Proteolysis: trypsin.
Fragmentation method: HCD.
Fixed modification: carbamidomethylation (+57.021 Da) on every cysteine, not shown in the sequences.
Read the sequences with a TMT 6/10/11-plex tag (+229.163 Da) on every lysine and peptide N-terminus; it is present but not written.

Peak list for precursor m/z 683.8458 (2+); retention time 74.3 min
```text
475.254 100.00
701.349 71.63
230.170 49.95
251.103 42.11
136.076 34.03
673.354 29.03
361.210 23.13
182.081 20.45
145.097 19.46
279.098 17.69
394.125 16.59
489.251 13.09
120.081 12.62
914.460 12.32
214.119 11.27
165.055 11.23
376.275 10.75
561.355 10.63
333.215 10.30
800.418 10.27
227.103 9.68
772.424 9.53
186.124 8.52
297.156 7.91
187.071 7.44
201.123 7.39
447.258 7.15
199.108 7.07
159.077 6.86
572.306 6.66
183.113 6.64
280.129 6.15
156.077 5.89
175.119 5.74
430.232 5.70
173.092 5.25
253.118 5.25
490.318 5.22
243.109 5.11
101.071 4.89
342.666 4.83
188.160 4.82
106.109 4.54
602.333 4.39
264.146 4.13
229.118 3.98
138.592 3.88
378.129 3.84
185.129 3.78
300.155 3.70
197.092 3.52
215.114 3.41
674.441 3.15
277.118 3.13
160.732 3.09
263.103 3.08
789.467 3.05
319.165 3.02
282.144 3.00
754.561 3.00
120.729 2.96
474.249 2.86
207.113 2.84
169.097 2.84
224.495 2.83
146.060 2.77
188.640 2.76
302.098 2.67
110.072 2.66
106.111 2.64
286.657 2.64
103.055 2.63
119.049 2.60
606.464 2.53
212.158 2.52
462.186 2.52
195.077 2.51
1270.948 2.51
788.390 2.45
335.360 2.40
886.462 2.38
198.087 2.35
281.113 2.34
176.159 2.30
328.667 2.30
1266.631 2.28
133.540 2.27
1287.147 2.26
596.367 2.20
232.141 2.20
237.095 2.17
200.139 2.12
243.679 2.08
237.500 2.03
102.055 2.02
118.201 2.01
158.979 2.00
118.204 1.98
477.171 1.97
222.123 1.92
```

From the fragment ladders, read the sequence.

The neutral mass calculated from the precursor m/z 683.8458 and charge 2+ is 1365.677 Da.

The b ions, taken from the N-terminus, build up from a proton (1.007):
b1 361.210: +360.203 = M with the terminal +229.16
b2 475.254: +114.044 = N
b3 572.306: +97.052 = P
b4 701.349: +129.043 = E
b5 800.418: +99.069 = V
b6 914.460: +114.042 = N
Subtracting water and the last b ion from MH+: 434.21 = an unassigned stretch

From these steps alone: MNPEVN[434.21 Da].

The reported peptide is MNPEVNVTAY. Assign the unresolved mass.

The gap of 434.21 is VTAY, calculated 434.217.
The peptide's calculated mass is 1365.680 Da.

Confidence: high
Fragment assignments:
- y1, 182.08
- y2, 253.12
- b1, 361.21
- b2, 475.25
- b3, 572.31
- b4, 701.35
- b5, 800.42
- b6, 914.46
- a1, 333.22
- a2, 447.26
- a4, 673.35
- a5, 772.42
- a6, 886.46
- imm E, 102.06
- imm Y, 136.08
- whole tag, 230.17